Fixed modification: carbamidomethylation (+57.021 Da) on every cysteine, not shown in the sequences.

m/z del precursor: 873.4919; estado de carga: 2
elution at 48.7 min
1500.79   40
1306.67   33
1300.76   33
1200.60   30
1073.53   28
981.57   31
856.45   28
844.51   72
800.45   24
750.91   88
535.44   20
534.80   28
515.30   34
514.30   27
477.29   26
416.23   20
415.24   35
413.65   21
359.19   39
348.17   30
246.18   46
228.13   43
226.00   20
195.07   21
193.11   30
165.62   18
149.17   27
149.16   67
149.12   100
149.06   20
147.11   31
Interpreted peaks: 147.11 -> y1+ | 246.18 -> y2+ | 534.80 -> b10++ | 750.91 -> b14++ | 800.45 -> b15++ | 844.51 -> b8+ | 981.57 -> b9+ | 1306.67 -> y12+ | 1500.79 -> b14+
Proposed peptide: LGLRPGIHHSLFGDVK
P(correct): 0.90
Modifications: none
Intensity explained: 35%
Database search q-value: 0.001
Protein: Melanoma-associated antigen D2 (MAGED2, Q9UNF1)
Organism: Homo sapiens
Residues the ladder does not order: L1-R4, P5-H8, L11-D14

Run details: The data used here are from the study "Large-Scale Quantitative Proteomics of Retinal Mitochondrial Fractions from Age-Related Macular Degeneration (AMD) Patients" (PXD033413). organism=Homo sapiens. Sample conditions: material: retinal pigment epithelium, organelle-enriched fraction; clinical group: early AMD (Minnesota Grading System stage 2). The proteins had been digested by trypsin. Mass spectrometer: Orbitrap Fusion Lumos.